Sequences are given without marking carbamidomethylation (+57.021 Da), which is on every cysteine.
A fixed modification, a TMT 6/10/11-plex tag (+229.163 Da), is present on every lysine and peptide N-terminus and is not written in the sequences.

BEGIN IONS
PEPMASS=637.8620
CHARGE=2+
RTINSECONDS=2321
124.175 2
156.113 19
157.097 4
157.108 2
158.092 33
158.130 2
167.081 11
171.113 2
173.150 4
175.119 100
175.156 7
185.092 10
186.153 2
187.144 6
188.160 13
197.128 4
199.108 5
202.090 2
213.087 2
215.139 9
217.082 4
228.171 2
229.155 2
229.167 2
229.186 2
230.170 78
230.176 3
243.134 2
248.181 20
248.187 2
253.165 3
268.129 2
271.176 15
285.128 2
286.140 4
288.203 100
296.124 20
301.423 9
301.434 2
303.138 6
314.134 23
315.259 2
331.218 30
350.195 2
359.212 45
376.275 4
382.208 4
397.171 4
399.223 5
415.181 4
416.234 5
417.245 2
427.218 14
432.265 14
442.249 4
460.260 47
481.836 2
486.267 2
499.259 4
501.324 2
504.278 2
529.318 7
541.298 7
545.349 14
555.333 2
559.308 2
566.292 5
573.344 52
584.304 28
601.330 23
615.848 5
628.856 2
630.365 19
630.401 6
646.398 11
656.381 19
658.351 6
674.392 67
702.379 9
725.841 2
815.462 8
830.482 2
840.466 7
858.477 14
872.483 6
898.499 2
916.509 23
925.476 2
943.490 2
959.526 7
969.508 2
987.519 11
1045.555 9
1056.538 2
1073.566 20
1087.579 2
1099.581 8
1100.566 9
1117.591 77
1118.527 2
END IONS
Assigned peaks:
175.119  y1 +R
288.203  y2 +L
417.245  y3 +E
601.330  y5 +P[Oxidation]A
702.379  y6 +T
815.462  y7 +L
916.509  y8 +T
359.212  b1 +E
460.260  b2 +T
573.344  b3 +L
674.392  b4 +T
858.477  b6 +P[Oxidation]A
987.519  b7 +E
157.108  y1-H2O
158.092  y1-NH3
271.176  y2-NH3
584.304  y5-NH3
898.499  y8-H2O
442.249  b2-H2O
555.333  b3-H2O
656.381  b4-H2O
840.466  b6-H2O
969.508  b7-H2O
331.218  a1
432.265  a2
545.349  a3
646.398  a4
830.482  a6
959.526  a7
628.856  precursor-H2O++
157.097  int. P[Oxidation]A-CO
185.092  int. P[Oxidation]A
187.144  int. TL-CO
197.128  int. TL-H2O
215.139  int. TL
243.134  int. EL
268.129  int. TP[Oxidation]A-H2O
286.140  int. TP[Oxidation]A
296.124  int. P[Oxidation]AE-H2O
314.134  int. P[Oxidation]AE
399.223  int. LTP[Oxidation]A
415.181  int. TP[Oxidation]AE
427.218  int. P[Oxidation]AEL
230.170  tag ion
Peptide call: ETLTP[Oxidation]AELR
Probability: 45%
Also possible: nothing close
Precursor neutral mass: 1273.709 Da

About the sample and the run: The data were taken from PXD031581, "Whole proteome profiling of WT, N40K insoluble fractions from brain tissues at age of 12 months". Material from Mus musculus was analysed. Sample details: run type: fraction series; material: hippocampus; time: 12 months of age; extract: RIPA-insoluble fraction (8 M urea, 2% SDS); tmt mix: wild type and N40K transgenic; fraction: 28. Digest: trypsin. Spectra were recorded on Q Exactive HF using HCD fragmentation.